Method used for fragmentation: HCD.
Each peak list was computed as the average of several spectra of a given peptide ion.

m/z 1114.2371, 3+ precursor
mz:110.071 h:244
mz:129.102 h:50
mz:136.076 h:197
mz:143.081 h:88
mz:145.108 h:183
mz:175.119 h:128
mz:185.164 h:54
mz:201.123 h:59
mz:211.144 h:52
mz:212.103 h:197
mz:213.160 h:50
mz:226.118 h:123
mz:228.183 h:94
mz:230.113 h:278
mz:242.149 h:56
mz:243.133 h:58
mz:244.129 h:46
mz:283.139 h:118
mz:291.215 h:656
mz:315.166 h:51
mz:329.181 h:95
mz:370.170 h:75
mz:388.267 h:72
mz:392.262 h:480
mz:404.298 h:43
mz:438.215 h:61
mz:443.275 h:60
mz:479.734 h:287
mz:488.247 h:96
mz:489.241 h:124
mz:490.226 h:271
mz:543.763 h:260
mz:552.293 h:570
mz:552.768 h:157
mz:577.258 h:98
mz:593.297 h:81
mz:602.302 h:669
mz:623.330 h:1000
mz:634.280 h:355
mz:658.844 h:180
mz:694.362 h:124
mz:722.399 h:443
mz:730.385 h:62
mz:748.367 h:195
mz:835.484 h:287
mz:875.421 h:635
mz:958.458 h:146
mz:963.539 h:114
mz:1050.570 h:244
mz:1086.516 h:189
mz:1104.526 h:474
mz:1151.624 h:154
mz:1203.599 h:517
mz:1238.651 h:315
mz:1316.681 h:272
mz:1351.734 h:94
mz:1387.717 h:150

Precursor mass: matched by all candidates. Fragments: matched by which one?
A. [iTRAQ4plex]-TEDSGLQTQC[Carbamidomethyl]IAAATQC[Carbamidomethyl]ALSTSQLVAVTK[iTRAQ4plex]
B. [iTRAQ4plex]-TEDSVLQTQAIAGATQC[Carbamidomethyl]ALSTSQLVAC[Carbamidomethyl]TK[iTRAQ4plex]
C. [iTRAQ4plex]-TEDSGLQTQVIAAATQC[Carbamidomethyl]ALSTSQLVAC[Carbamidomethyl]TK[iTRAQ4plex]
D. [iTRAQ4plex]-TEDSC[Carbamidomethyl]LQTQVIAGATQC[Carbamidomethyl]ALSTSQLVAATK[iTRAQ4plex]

C
Compare the matched b and y ions: 7 for A, 13 for B, 19 for C and 4 for D.

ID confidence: 0.99
Marked peaks: 291.215 y1; 392.262 y2; 552.293 y3; 623.330 y4; 722.399 y5; 835.484 y6; 963.539 y7; 1050.570 y8; 1151.624 y9; 1238.651 y10; 1351.734 y11; 490.226 b3; 577.258 b4; 634.280 b5; 875.421 b7; 1104.526 b9; 1203.599 b10; 1316.681 b11; 1387.717 b12; 958.458 b8-H2O; 1086.516 b9-H2O; 143.081 int. AA; 185.164 int. VI-CO; 201.123 int. LS; 212.103 int. QT-H2O; 213.160 int. VI; 226.118 int. AAT-H2O; 230.113 int. QT; 242.149 int. LQ; 244.129 int. AAT; 315.166 int. AAAT; 329.181 int. TQV; 145.108 cleaved tag